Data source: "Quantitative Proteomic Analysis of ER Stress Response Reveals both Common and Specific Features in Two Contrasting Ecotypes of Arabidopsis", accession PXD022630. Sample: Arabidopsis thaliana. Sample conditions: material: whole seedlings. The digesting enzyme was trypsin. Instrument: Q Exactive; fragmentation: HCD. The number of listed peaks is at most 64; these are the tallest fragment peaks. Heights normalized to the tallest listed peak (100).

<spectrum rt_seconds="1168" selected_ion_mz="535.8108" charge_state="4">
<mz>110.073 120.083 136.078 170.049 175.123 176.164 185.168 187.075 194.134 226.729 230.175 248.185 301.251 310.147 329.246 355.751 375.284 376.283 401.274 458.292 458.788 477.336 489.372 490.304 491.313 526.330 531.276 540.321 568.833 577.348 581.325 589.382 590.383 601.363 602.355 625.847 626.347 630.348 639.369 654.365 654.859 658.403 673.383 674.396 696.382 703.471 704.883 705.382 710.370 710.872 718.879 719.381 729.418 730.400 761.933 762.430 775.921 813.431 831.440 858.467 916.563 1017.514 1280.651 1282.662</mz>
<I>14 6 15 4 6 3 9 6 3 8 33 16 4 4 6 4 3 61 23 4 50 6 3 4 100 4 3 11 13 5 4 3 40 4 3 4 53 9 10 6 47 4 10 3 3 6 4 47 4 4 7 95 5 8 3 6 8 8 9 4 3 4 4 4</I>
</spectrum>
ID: [+229.1629]-VK[+229.1629]DDYGDGELVDK[+229.1629] [near certain]
Chemical formula: C86[13C]12H157N18[15N]3O31 | Monoisotopic mass: 2139.1668 Da | Explained intensity: 68% | Residues whose order the peaks leave open: K2-D3
Assigned peaks:
  136.078 immonium Y
  187.075 int(GE)
  230.175 whole tag
  301.251 a1
  329.246 b1
  376.283 y1
  401.274 b3²⁺
  458.788 b4²⁺
  491.313 y2
  540.321 b5²⁺
  568.833 b6²⁺
  590.383 y3
  626.347 b7²⁺
  654.859 b8²⁺
  703.471 y4
  710.370 b9-H2O²⁺
  710.872 b9-NH3²⁺
  719.381 b9²⁺
  775.921 b10²⁺
  916.563 b4